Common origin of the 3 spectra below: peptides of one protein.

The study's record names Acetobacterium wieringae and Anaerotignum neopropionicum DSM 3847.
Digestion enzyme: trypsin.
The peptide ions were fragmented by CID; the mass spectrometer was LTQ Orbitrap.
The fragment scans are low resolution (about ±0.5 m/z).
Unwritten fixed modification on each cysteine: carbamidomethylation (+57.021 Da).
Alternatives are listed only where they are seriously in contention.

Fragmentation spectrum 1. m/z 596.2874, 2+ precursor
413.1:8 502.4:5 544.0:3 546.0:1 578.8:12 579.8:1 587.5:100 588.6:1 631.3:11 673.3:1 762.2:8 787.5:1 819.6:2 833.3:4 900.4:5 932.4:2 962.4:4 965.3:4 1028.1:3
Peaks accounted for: y4 = 502.4 | y5 +E = 631.3 | y6 +M = 762.2 | y7 +A = 833.3 | y8 +E = 962.4 | b4-17 = 413.1 | b5-17 = 544.0 | b8-17 = 900.4 | prec-18^2 = 587.5
Top hit: QTEAMENLQK
Posterior probability: 0.99

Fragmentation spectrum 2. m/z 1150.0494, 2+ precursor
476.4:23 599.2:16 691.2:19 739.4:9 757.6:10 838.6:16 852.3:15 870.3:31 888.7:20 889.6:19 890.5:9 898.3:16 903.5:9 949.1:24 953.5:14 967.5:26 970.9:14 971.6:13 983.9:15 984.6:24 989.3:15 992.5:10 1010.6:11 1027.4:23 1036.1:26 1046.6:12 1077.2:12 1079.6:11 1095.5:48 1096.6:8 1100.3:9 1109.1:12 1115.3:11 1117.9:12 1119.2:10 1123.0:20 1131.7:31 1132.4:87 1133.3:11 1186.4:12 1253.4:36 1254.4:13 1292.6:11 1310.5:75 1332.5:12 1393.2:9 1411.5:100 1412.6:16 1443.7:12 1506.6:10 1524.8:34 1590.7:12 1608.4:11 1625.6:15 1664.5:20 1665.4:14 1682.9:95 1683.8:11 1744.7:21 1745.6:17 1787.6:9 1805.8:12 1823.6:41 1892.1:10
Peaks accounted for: y4 = 476.4 | y6 +SQ = 691.2 | y7 +M(ox) = 838.6 | y8 +E = 967.5 | y9 +Q = 1095.5 | y11 +SA = 1253.4 | y12 +G = 1310.5 | y13 +T = 1411.5 | y14 +L = 1524.8 | y15 +T = 1625.6 | y16 +G = 1682.9 | y18^2 +TI = 949.1 | y19^2 +S = 992.5 | y20^2 +S = 1036.1 | b9 = 888.7 | b10 +T = 989.3 | b11 +G = 1046.6 | b14 +SAQ = 1332.5 | b18 = 1823.6 | y12-18 = 1292.6 | b6-18 = 599.2 | b8-18 = 757.6 | b10-18 = 971.6 | b15-18 = 1443.7 | b16-18 = 1590.7 | b18-18 = 1805.8 | y9+i = 1096.6 | y11+i = 1254.4 | y13+i = 1412.6 | y16+i = 1683.8
Top hit: DISSTIGTLTGSAQEM(ox)SQSQNK
Posterior probability: 0.90

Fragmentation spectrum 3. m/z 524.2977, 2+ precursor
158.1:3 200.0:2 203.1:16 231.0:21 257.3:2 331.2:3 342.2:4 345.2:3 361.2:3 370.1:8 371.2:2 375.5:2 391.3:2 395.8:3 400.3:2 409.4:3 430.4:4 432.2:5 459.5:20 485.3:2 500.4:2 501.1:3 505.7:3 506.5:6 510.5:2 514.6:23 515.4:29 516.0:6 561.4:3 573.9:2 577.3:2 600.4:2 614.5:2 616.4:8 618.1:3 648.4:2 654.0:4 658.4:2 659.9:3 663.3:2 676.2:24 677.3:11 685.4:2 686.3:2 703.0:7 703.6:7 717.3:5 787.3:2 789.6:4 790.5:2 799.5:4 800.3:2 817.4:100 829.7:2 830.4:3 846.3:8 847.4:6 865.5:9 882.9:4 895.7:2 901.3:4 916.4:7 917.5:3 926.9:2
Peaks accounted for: y3 +IAK = 331.2 | y4 +V = 430.4 | y6 +SV = 616.4 | y8 +NS = 817.4 | y9 +V = 916.4 | b2 +MV = 231.0 | b3 +N = 345.2 | b4 +S = 432.2 | b6 +SV = 618.1 | b7 +V = 717.3 | b8 +I = 830.4 | b9 +A = 901.3 | y2-18 = 200.0 | y8-18 = 799.5 | b5-18 = 501.1 | a2 = 203.1 | prec-18^2 = 515.4 | y9+i = 917.5
Top hit: MVNSSVVIAK
Posterior probability: 0.99

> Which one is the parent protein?
Methyl-accepting chemotaxis protein 4 (mcp4_1, A0A136WIZ1, Anaerotignum neopropionicum).

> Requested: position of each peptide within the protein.
DISSTIGTLTGSAQEMSQSQNK (198-219), QTEAMENLQK (318-327), MVNSSVVIAK (328-337).

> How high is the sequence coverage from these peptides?
42 of 344 residues, which is 12%.